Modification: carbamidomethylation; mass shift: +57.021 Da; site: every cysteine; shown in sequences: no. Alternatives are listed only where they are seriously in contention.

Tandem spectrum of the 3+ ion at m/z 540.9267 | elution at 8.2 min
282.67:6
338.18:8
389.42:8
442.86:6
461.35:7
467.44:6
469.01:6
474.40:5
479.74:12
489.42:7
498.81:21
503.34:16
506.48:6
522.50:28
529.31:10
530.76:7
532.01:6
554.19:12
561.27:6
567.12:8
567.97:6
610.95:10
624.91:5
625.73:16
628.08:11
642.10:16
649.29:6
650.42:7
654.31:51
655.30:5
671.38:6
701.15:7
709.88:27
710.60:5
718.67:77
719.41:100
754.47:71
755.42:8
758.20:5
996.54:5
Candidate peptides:
* LAESSHNKEASEYR, probability 99%
Chemical formula: C67H105N21O26
Calculated mass: 1619.7540 Da
Bonds covered: 8 of 13
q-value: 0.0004
Organism: Trichococcus patagoniensis
Neutral mass: 1619.758 Da
Order taken from the database: S5-K8, E9-A10, Y13-R14
Fragment ions: 338.18 (y2), 467.44 (y3), 479.74 (y12³⁺), 498.81 (y8²⁺ or b9²⁺), 503.34 (y13³⁺), 554.19 (y4), 610.95 (y10²⁺), 654.31 (y11²⁺), 709.88 (y12-H2O²⁺), 718.67 (y12²⁺), 754.47 (y6), 755.42 (y6 M+1)

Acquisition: The sample was obtained from Trichococcus patagoniensis. The sample: strain: DSM 18806T; material: cells; treatment: growth at 30 °C; extract: French press lysate, in-gel tryptic digest; fraction: gel slice c. The proteins were cleaved with trypsin. Data were collected with CID fragmentation on LTQ Orbitrap. The fragment scans are low resolution (about ±0.5 m/z).